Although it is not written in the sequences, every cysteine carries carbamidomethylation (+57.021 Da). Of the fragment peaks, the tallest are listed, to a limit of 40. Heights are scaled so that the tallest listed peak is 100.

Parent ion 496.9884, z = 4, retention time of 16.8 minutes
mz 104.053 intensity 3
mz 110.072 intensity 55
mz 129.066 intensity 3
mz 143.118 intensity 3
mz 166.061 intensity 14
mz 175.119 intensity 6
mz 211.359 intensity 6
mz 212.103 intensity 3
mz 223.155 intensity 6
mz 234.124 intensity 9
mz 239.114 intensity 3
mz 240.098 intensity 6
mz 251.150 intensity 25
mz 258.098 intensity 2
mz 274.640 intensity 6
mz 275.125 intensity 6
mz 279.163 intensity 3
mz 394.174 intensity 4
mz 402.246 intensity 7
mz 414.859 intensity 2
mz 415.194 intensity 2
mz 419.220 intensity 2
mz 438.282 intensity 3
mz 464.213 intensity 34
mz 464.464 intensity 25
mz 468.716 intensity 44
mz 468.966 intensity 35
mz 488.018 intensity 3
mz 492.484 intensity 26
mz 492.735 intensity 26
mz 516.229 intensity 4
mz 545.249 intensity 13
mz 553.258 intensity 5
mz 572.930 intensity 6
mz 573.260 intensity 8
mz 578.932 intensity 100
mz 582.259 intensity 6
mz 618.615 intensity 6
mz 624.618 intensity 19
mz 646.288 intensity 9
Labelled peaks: y1 +R (175.119); y4^2 +CGR (274.640); y8^2 (516.229); y10^2 +PY (646.288); y13^3 +GER (545.249); y14^3 +T (578.932); y15^3 +H (624.618); y15^4 (468.716); b2 +IH (251.150); a2 (223.155); p-H2O^4 (492.484); p-NH3^4 (492.735); int HT (239.114); H immonium (110.072); y15^4 13C (468.966)
Assignment: IHTGERPYPCPECGRR
Confidence: probable
Modified residues: only the fixed ones | Formula: C82H129N29O25S2 | Bonds covered: 7 of 15 | From protein: Zinc finger protein 775 (ZNF775, Q96BV0) | Position in protein: 467-482 | Organism: Homo sapiens | Measured neutral mass: 1983.924 Da | Order taken from the database: G4-R6, P7-Y8, P9-E12, C13-R15

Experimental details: The sample was taken from Homo sapiens. Sample details: strain: U2OS; material: cells; method: Q Exactive HF; fraction: F4. Enzyme: trypsin. These are HCD spectra.